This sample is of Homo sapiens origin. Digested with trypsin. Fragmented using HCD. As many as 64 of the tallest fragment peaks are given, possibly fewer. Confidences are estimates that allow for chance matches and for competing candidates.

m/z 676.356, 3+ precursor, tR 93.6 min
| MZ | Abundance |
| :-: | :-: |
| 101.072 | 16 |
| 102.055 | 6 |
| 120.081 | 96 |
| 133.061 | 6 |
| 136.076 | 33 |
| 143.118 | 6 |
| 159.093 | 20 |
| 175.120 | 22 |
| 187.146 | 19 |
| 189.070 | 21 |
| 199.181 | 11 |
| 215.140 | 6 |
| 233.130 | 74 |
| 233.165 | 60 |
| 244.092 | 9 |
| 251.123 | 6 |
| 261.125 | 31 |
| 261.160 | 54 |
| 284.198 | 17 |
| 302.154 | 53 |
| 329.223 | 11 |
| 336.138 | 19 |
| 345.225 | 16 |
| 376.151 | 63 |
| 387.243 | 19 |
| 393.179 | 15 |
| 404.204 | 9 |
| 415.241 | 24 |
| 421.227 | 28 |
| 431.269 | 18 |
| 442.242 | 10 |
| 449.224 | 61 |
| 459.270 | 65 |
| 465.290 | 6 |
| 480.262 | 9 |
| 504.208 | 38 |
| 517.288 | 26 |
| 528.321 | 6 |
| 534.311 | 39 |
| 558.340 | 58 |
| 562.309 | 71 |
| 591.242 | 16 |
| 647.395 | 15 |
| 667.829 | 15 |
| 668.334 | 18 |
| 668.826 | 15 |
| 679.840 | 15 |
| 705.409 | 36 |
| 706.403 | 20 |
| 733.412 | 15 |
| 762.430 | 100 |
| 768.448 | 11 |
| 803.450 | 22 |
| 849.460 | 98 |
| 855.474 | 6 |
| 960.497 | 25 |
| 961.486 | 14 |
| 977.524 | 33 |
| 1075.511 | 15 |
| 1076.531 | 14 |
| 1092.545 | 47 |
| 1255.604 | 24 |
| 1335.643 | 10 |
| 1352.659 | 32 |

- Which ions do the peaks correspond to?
  101.072 is Q immonium, 120.081 is F immonium, 136.076 is Y immonium, 175.120 is y1, 189.070 is int. MG, 233.130 is int. PY-CO, 233.165 is a2, 244.092 is int. DQ, 261.125 is int. PY, 261.160 is b2, 284.198 is int. GLI, 302.154 is int. MGL, 336.138 is int. FMG, 345.225 is y3, 376.151 is int. PYD, 415.241 is int. MGLI, 421.227 is a4, 442.242 is y4-NH3, 449.224 is b4, 459.270 is y4, 480.262 is y9-H2O++, 504.208 is int. PYDQ, 534.311 is a5, 558.340 is y5, 562.309 is b5, 591.242 is int. PYDQS, 667.829 is y12-H2O++, 668.334 is y12-H2O++ 13C, 705.409 is y6, 762.430 is y7, 849.460 is y8, 960.497 is y9-NH3, 977.524 is y9, 1075.511 is y10-NH3, 1092.545 is y10, 1255.604 is y11, 1335.643 is y12-NH3, 1352.659 is y12

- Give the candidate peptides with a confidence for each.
  #1 IFMGLIPYDQSGFVNGIR (99%)

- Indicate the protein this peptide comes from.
  Mediator of RNA polymerase II transcription subunit 25 (MED25, Q71SY5), residues 521 to 538.